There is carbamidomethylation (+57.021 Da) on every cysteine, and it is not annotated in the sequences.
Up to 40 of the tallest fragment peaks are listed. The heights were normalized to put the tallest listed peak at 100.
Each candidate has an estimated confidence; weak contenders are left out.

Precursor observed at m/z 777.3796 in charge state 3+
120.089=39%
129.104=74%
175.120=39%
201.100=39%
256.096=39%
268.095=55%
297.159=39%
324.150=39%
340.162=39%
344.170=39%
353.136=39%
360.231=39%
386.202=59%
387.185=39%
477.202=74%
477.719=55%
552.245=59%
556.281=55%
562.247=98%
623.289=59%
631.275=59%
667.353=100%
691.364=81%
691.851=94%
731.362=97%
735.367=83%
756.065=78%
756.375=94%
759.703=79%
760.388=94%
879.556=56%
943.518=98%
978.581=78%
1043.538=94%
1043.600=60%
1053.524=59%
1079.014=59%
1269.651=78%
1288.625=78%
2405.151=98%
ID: REEHAQSDSTFVVIM[Oxidation]SHGKR (prob. 0.90)
Modified residues: oxidation on M15 | Chemical formula: C97H156N32O33S | Monoisotopic mass: 2329.1233 Da | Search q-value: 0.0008 | Protein's organism: Cyprinus carpio
Fragment annotation:
562.247 b10-H2O(2+)
943.518 y8
731.362 y6
978.581 y9-CH4SO
477.202 b8(2+)
552.245 b4
623.289 b5
1079.014 y19-NH3(2+)
175.120 y1
360.231 y3

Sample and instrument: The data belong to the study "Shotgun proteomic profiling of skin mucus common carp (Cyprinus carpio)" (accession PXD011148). This one is from Cyprinus carpio. The study examines how common carp skin mucus proteins change after exposure to the ciliate parasite Ichthyophthirius multifiliis. Fish were exposed by cohabitation with naturally infected gourami, and their skin mucus was sampled at 1 and 9 days post-exposure, alongside non-exposed controls (3 fish per group). Experimental condition: material: skin mucus; treatment: non-exposed control; group: non-exposed control. The proteins underwent trypsin digestion. Tandem mass spectra were obtained on TripleTOF 5600.